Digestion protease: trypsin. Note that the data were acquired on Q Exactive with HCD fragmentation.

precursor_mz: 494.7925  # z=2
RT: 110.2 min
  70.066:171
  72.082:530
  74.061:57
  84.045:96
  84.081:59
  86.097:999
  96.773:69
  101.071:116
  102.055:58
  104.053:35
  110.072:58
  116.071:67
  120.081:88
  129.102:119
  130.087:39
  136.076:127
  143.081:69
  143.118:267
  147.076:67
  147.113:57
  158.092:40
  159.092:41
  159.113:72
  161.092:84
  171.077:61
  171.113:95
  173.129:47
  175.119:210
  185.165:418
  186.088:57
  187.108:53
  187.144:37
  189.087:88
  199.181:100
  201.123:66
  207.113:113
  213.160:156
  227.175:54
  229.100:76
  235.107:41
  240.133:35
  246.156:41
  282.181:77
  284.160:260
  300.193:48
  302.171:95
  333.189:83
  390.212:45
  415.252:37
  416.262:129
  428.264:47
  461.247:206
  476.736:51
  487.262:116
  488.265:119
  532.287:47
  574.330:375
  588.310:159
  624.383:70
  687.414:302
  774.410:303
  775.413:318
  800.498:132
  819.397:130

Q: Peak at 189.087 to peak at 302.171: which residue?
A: Observed 113.084, residue mass 113.084, matched to leucine or isoleucine (L/I).

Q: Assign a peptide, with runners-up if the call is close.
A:
1. STLLLQSAR (0.99)

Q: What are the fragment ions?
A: 175.119 (y1), 246.156 (y2), 333.189 (y3), 461.247 (y4), 574.330 (y5), 687.414 (y6), 800.498 (y7), 189.087 (b2), 302.171 (b3), 415.252 (b4), 158.092 (y1-17), 171.077 (b2-18), 284.160 (b3-18), 161.092 (a2), 74.061 (immonium T), 84.045 (immonium Q-17), 86.097 (immonium L/I), 101.071 (immonium Q)

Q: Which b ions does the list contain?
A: b2, b3 and b4.

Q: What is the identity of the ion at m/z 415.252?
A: m/z 415.252 is due to b4, that is, the first 4 residues (STLL), charge 1+.